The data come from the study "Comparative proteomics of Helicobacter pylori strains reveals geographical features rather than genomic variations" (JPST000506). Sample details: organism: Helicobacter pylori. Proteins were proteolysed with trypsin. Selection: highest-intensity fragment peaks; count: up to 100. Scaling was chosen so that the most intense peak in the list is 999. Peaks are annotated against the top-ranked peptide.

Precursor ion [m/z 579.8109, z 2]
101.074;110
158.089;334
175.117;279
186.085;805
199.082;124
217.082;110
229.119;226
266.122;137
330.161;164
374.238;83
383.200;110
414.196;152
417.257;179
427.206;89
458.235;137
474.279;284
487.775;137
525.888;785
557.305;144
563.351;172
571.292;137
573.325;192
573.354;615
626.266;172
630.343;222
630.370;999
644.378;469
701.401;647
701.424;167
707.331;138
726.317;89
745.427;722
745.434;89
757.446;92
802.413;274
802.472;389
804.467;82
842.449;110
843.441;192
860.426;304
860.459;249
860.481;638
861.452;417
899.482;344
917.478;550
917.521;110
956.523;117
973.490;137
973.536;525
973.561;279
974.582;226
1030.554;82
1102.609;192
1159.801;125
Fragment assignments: 175.117: y1 +R | 417.257: y3 +NK | 573.354: y5 +GV | 644.378: y6 +A | 745.434: y7 +T | 860.459: y8 +D | 973.536: y9 +L | 186.085: b2 +(cam)-GA | 414.196: b4 +LD | 842.449: y8-H2O | 843.441: y8-NH3 | 956.523: y9-NH3 | 158.089: a2 | 571.292: precursor-NH3(2+)
Candidate sequences: {"(cam)-GALDTAGVNKR": "favoured, 75%"}